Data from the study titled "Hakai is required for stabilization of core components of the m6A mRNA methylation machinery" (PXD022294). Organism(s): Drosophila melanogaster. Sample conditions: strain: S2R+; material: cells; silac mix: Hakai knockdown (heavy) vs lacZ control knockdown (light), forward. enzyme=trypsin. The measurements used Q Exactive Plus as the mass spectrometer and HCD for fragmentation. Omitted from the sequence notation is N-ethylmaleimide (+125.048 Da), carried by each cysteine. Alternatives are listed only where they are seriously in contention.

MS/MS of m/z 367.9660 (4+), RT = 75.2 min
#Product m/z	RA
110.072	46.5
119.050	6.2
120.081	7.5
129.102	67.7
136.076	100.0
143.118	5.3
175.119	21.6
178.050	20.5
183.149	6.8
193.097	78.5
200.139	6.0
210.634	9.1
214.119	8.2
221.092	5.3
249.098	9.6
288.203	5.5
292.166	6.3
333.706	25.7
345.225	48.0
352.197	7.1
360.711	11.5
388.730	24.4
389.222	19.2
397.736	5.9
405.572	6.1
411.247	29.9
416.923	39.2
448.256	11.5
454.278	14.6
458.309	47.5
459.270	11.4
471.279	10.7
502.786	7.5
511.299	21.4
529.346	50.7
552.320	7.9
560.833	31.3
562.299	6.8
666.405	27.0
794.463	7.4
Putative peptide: GYKVNLQHALGLR [firm, 99%]
Modifications: none
Monoisotopic mass: 1467.8310 Da
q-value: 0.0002
Order taken from the database: none
Peak annotations:
- 136.08: immonium Y
- 193.10: a2
- 529.35: y5
- 345.23: y3
- 458.31: y4
- 110.07: immonium H
- 416.92: y11^3+
- 560.83: y10^2+
- 666.41: y6
- 333.71: y6^2+
- 175.12: y1
- 511.30: y9^2+
- 389.22: y7-NH3^2+
- 454.28: y8^2+
- 448.26: b4
- 471.28: y12^3+
- 214.12: int. VN
- 552.32: y10-NH3^2+
- 502.79: y9-NH3^2+
- 794.46: y7
- 562.30: b5
- 292.17: int. YK
- 397.74: y7^2+
- 288.20: y2
- 221.09: b2